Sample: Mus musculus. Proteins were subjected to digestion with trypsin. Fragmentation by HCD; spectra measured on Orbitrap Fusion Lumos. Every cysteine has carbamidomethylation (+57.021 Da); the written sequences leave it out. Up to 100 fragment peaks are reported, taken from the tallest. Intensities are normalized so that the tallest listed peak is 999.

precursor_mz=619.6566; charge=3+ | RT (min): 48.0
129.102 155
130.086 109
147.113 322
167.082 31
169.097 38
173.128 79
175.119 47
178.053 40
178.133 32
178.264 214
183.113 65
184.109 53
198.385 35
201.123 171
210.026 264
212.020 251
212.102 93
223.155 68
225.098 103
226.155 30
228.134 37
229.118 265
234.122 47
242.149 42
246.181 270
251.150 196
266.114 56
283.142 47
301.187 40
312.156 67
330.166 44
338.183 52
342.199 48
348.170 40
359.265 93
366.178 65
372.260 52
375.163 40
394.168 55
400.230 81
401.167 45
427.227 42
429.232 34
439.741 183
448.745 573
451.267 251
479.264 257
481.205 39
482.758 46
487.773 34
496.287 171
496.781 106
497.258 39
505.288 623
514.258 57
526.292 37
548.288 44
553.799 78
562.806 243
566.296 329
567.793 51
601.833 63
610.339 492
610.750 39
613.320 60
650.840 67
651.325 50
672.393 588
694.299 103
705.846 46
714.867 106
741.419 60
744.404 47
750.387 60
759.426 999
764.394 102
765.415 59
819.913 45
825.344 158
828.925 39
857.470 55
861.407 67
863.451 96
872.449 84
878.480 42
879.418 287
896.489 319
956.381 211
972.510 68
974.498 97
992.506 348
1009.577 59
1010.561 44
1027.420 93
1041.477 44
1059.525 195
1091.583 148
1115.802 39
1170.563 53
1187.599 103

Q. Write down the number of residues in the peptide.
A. The peptide has 17 residues.

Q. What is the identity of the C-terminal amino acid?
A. The residue is lysine (K).

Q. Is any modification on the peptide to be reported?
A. Negative.

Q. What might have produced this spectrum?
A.
* LSEVGAIQSDLEENPKK 99%

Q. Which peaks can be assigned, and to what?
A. 147.113 (y1), 372.260 (y3), 857.470 (y7), 972.510 (y8), 1059.525 (y9), 1187.599 (y10), 650.840 (y11++), 714.867 (y13++), 764.394 (y14++), 828.925 (y15++), 872.449 (y16++), 201.123 (b2), 330.166 (b3), 429.232 (b4), 129.102 (y1-H2O), 130.086 (y1-NH3), 1170.563 (y10-NH3), 819.913 (y15-H2O++), 863.451 (y16-H2O++), 183.113 (b2-H2O), 312.156 (b3-H2O), 173.128 (a2)
Another precursor seems to contribute: NPAMMQEMMR, 2+, precursor 619.76. Ions: 175.119 (y1), 212.102 (b2), 283.142 (b3), 694.299 (y5), 825.344 (y6), 956.381 (y7), 1027.420 (y8)